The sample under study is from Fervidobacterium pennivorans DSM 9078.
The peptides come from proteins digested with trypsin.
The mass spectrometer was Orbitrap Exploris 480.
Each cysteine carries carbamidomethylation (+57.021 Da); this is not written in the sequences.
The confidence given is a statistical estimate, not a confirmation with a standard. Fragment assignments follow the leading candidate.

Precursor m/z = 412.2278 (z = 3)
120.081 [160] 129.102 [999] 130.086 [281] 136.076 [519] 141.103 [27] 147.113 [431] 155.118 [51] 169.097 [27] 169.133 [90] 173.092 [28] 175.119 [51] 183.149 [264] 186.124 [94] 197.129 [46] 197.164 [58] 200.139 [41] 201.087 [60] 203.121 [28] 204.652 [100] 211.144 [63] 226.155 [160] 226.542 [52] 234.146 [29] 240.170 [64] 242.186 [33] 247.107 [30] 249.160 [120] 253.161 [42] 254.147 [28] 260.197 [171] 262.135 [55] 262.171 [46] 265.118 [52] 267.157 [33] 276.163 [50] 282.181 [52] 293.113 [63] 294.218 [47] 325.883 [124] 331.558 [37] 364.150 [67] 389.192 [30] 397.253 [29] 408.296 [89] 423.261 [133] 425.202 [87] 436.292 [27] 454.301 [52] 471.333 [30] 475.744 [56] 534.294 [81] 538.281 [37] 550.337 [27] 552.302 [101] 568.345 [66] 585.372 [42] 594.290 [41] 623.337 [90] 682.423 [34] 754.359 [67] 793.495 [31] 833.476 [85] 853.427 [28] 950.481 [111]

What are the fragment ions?
129.102 (a2), 136.076 (imm Y), 147.113 (y1), 130.086 (y1-17), 226.155 (internal KP), 950.481 (y8), 186.124 (internal GK), 169.133 (internal PV-28), 425.202 (y3), 754.359 (y6), 568.345 (b6), 475.744 (y8^2), 262.135 (y2), 276.163 (b6-17^2), 197.129 (internal PV), 538.281 (y4), 853.427 (y7), 550.337 (b6-18)

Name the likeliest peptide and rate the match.
* VGKPVSEIYDK: confident